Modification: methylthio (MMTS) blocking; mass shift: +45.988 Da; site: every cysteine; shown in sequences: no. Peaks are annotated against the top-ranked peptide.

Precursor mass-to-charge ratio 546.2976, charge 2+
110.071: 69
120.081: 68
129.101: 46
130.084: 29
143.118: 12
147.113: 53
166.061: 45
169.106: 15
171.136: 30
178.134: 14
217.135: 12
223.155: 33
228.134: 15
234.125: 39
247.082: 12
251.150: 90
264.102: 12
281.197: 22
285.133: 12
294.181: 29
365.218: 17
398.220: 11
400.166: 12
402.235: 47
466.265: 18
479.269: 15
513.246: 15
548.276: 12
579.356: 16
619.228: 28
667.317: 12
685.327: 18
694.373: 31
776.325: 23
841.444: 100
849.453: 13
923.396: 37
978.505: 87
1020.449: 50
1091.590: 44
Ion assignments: imm H (110.071); imm F (120.081); y1-H2O (129.101); y1-NH3 (130.084); y1 (147.113); a2 (223.155); b2 (251.150); int. HF (285.133); y2 (294.181); y3 (365.218); b3 (398.220); y4 (466.265); b4 (513.246); y5 (579.356); y6 (694.373); y7 (841.444); y8 (978.505); precursor (1091.590)
Best hit: LHFDITAFK
Confidence: very high, 99%
PTMs: none; Chemical formula: C53H78N12O13; Precursor mass error: -0.4 ppm; Protein: Zona pellucida sperm-binding protein 3 (ZP3, A0AAD8CVB2); Precursor neutral mass: 1090.581 Da; Residues whose order the peaks leave open: none

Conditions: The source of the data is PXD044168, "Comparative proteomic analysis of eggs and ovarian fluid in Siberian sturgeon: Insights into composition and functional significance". The sample was taken from Acipenser baerii. The digest was prepared with trypsin. Recorded on Orbitrap Exploris 480.